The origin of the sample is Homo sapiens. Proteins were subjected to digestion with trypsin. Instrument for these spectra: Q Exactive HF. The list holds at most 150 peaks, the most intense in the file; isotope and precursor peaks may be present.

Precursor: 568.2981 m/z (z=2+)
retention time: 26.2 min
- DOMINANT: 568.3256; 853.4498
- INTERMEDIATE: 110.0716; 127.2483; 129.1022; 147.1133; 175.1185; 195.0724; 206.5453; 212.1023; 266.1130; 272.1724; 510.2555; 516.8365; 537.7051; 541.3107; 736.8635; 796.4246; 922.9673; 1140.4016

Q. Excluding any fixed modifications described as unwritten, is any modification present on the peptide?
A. No, none.

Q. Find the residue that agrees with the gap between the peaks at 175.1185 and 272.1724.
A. A difference of 97.0539 is observed; it matches proline (P), residue mass 97.0528.

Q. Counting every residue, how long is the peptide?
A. Number of residues: 12.

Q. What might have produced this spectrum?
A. {"NPAGPSAPATPR": 0.99}

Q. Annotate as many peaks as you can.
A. 175.1185 [y1], 195.0724 [b2-NH3], 212.1023 [b2], 266.1130 [b3-NH3], 272.1724 [y2], 541.3107 [y5], 796.4246 [y8], 853.4498 [y9]